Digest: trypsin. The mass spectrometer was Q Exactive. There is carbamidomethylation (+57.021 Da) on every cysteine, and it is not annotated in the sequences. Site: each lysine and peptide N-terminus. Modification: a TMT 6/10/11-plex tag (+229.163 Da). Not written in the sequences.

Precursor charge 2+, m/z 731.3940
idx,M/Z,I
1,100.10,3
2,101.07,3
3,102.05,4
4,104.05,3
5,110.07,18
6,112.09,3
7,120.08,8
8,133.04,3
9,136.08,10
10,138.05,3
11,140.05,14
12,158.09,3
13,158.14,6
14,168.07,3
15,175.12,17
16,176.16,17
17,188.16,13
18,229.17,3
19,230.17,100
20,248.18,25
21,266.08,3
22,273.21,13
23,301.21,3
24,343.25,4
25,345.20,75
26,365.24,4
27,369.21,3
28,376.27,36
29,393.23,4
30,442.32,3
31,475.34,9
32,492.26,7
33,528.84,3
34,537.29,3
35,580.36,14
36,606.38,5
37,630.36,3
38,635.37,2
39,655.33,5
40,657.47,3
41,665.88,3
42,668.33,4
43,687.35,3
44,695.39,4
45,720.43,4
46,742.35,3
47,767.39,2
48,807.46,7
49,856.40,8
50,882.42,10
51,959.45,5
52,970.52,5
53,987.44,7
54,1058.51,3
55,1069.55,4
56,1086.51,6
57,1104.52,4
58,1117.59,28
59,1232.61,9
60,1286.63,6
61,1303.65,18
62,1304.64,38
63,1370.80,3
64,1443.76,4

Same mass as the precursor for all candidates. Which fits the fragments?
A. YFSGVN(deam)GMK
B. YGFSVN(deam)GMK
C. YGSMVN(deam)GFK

C, YGSMVN(deam)GFK. Matched b and y ions: 4 for A, 4 for B and 10 for C.

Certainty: very high
Assigned peaks: 230.17 (intact tag); 376.27 (y1); 580.36 (y3); 136.08 (Y immonium); 882.42 (b6); 120.08 (F immonium); 1086.51 (b8); 695.39 (y4); 365.24 (a1); 393.23 (b1); 1069.55 (y8); 668.33 (b4); 104.05 (M immonium); 537.29 (b3); 1058.51 (a8); 767.39 (b5)